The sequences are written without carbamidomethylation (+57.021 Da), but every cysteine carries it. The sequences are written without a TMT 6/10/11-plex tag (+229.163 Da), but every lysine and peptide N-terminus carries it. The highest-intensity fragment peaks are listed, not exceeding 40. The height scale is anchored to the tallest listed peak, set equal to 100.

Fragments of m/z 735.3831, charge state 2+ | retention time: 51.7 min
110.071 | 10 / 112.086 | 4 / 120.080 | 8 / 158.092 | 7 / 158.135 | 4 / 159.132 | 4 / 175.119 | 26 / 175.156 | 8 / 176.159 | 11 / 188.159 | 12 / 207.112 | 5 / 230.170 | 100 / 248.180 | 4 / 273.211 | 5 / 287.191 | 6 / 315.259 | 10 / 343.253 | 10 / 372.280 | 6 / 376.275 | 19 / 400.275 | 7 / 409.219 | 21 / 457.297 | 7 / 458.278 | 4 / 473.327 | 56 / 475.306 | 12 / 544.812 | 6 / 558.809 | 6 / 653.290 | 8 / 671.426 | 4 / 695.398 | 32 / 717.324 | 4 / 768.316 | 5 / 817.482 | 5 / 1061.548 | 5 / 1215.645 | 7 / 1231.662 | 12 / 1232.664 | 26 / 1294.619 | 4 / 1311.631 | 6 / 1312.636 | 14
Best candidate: KDDEDSFR [confident]
Chemical formula: C57[13C]8H102N14[15N]2O22
Theoretical neutral mass: 1468.7564 Da
Mass error: -3.2 ppm
Share of listed intensity explained: 37%
Source protein: 5'-3' exoribonuclease 2 (XRN2, Q9H0D6)
Protein positions: 408-415
Protein's organism: Homo sapiens
Residues whose order the peaks leave open: K1-D2, E4-D5, S6-F7
Fragment matches: immonium R-NH3 112.086 | immonium F 120.080 | y1-NH3 158.092 | y1 175.119 | cleaved tag 230.170 | y3 409.219 | y5 653.290 | y6 768.316 | b3 817.482 | b5 1061.548

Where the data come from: Sample organism: Homo sapiens. Protein cleavage by trypsin. Mass spectrometer used: Q Exactive.